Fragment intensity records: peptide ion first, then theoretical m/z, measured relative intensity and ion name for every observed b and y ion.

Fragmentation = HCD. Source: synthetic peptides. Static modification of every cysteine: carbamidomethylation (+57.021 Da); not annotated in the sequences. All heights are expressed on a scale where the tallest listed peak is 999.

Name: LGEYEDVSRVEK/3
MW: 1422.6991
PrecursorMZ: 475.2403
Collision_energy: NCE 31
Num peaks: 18
147.113 999 y1
171.113 285 b2
276.155 123 y2
300.155 32 b3
309.682 17 y5^2
416.730 37 y7^2
463.219 71 b4
481.251 165 y8^2
531.325 44 y4
562.783 387 y9^2
618.357 198 y5
627.304 87 y10^2
655.815 833 y11^2
707.288 14 b6
717.425 82 y6
832.452 231 y7
961.495 182 y8
1124.558 50 y9

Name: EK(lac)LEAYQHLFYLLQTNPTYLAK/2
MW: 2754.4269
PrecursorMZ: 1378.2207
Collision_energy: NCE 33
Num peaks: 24
147.113 324 y1
218.150 393 y2
330.166 555 b2
331.234 260 y3
443.250 257 b3
494.297 489 y4
572.293 159 b4
643.330 200 b5
692.398 999 y6
747.867 156 b11^2
806.441 164 y7
907.488 191 y8
1035.547 267 y9
1071.510 563 b8
1148.631 166 y10
1184.595 429 b9
1331.663 417 b10
1424.778 301 y12
1494.726 483 b11
1571.847 312 y13
1607.810 319 b12
1684.931 136 y14
1720.895 152 b13
1848.953 167 b14

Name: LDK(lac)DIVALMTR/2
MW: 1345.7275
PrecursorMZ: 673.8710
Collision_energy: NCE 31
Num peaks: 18
175.119 160 y1
229.118 151 b2
276.167 150 y2
402.244 31 y7^2
407.207 256 y3
429.234 488 b3
520.291 345 y4
544.261 363 b4
559.816 57 y9^2
591.328 820 y5
617.329 14 y10^2
657.345 80 b5
690.397 999 y6
803.481 471 y7
918.508 821 y8
940.535 5 b8
1118.624 190 y9
1233.651 139 y10

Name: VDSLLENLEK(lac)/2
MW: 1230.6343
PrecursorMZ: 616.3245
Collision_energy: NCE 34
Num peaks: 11
215.103 711 b2
302.135 400 b3
348.177 263 y2
415.219 31 b4
461.261 193 y3
575.304 319 y4
704.346 582 y5
817.430 999 y6
930.514 197 y7
1017.546 673 y8
1132.573 436 y9

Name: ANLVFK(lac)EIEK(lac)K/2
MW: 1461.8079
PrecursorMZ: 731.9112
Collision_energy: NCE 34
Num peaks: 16
147.113 125 y1
186.087 999 b2
299.171 633 b3
347.229 318 y2
398.240 64 b4
459.761 7 y6^2
476.271 169 y3
533.295 30 y7^2
545.308 22 b5
589.356 163 y4
718.398 199 y5
745.424 13 b6
918.514 238 y6
1065.583 606 y7
1164.651 239 y8
1277.735 47 y9

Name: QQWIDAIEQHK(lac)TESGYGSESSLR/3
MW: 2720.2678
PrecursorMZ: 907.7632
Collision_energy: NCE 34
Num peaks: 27
175.119 360 y1
257.124 335 b2
288.203 90 y2
375.235 82 y3
443.204 129 b3
462.267 223 y4
591.310 51 y5
678.342 130 y6
735.363 417 y7
805.376 294 y14^2
898.427 228 y8
933.927 108 y16^2
955.448 394 y9
990.469 136 y17^2
1025.987 243 y18^2
1042.480 595 y10
1065.990 70 b18^2
1083.501 342 y19^2
1140.043 230 y20^2
1171.523 409 y11
1233.083 256 y21^2
1249.596 42 b10
1272.570 999 y12
1472.686 499 y13
1609.745 226 y14
1737.804 86 y15
1866.846 87 y16

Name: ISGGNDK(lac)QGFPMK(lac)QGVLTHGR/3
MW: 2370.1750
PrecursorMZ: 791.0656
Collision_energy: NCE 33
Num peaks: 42
175.119 140 y1
185.103 31 y3^2
201.123 187 b2
232.140 247 y2
235.627 22 y4^2
258.145 29 b3
292.169 53 y5^2
315.166 28 b4
341.703 24 y6^2
369.199 294 y3
429.209 292 b5
434.243 19 y8^2
436.709 11 b8^2
465.220 38 b9^2
470.247 438 y4
534.301 127 y9^2
544.236 129 b6
583.331 603 y5
599.822 59 y10^2
648.348 819 y11^2
682.399 144 y6
721.882 95 y12^2
739.421 999 y7
744.352 58 b7
750.393 135 y13^2
814.422 50 y14^2
867.480 814 y8
872.411 62 b8
914.480 38 y15^2
929.432 90 b9
1057.526 15 y18^2
1067.596 436 y9
1076.501 123 b10
1086.037 53 y19^2
1129.553 71 y20^2
1173.553 12 b11
1198.636 183 y10
1295.689 886 y11
1304.594 46 b12
1442.757 62 y12
1499.779 177 y13
1627.837 30 y14

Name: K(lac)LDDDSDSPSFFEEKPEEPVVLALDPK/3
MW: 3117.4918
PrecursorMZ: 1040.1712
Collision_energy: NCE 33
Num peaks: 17
147.113 131 y1
244.166 999 y2
314.207 168 b2
359.193 49 y3
429.234 183 b3
543.314 122 y5
544.261 37 b4
656.398 66 y6
659.288 49 b5
746.320 34 b6
755.466 63 y7
861.347 58 b7
951.587 116 y9
1086.067 41 y19^2
1129.583 33 y20^2
1306.725 225 y12
1434.820 47 y13

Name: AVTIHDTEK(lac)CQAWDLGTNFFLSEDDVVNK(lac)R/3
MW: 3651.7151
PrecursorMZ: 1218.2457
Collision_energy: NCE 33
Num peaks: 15
171.113 254 b2
175.119 999 y1
489.278 194 y3
588.346 221 y4
637.330 157 b6
687.415 223 y5
802.442 220 y6
917.469 127 y7
1046.511 270 y8
1067.537 281 b9
1133.543 685 y9
1246.627 529 y10
1393.696 454 y11
1540.764 251 y12
1812.876 183 y15

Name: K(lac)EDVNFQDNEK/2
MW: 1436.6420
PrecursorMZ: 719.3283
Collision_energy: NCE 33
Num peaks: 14
147.113 727 y1
276.155 216 y2
330.166 805 b2
390.198 257 y3
445.193 779 b3
505.225 513 y4
633.284 352 y5
780.352 551 y6
805.373 164 b6
894.395 777 y7
933.431 144 b7
993.464 173 y8
1108.491 999 y9
1237.533 395 y10

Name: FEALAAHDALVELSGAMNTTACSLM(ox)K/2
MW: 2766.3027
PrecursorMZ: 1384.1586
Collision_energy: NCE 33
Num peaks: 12
277.118 350 b2
294.148 340 y2
348.155 654 b3
494.264 225 y4
740.373 371 b7
855.400 666 b8
926.437 680 b9
956.962 200 y18^2
1039.521 999 b10
1138.589 576 b11
1267.632 449 b12
1595.806 199 b16

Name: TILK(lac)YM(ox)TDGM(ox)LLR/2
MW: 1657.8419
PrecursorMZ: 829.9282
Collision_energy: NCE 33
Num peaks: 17
175.119 346 y1
215.139 999 b2
288.203 136 y2
328.223 155 b3
401.287 63 y3
528.339 139 b4
548.323 43 y4
566.262 26 y9^2
605.344 334 y5
666.320 99 y10^2
720.371 205 y6
722.862 73 y11^2
821.419 317 y7
968.454 392 y8
1131.517 842 y9
1331.633 204 y10
1444.717 126 y11